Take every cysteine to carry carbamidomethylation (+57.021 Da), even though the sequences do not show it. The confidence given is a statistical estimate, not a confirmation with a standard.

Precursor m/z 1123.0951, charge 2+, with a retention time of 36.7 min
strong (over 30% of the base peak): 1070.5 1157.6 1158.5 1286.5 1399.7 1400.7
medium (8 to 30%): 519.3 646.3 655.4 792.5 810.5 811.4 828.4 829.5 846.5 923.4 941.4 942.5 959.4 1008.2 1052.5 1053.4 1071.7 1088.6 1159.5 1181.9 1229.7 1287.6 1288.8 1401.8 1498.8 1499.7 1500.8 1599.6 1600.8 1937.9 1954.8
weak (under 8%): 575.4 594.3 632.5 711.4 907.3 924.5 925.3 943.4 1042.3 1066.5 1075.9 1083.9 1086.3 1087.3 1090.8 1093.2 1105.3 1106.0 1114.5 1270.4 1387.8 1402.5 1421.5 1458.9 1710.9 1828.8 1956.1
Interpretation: ETVSTQTVLEPVTEVIEVGSK, very strong, 99%
Modifications: none
Error: +0.9 ppm
Backbone bonds with an ion: 9 of 20
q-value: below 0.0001
Protein: G5 domain-containing protein (B2M23_18715, A0AAC9QXJ2)
Protein's organism: Eubacterium limosum
Neutral mass: 2244.176 Da
Ions assigned:
519.3 → y5
632.5 → y6
646.3 → b6
828.4 → b8-H2O
829.5 → b8-H2O+i
846.5 → b8
941.4 → b9-H2O
959.4 → b9
1008.2 → y19²⁺
1070.5 → b10-H2O
1071.7 → b10-H2O+i
1088.6 → b10
1157.6 → y11
1158.5 → y11+i
1286.5 → y12
1287.6 → y12+i
1399.7 → y13
1400.7 → y13+i
1498.8 → y14
1499.7 → y14+i
1710.9 → y16-NH3
1828.8 → y17
1937.9 → b18-NH3

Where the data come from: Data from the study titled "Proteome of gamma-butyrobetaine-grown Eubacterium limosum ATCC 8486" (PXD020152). The material is from Eubacterium limosum. Experimental condition: strain: ATCC 8486; genome: CP019962.1; material: cells; treatment: gamma-butyrobetaine as growth substrate; dose: 50 mM; medium: defined anaerobic low salt medium. Protease for the digest: trypsin. Data were collected on Orbitrap Fusion. Fragments were measured at unit resolution, so match them within 0.5 m/z.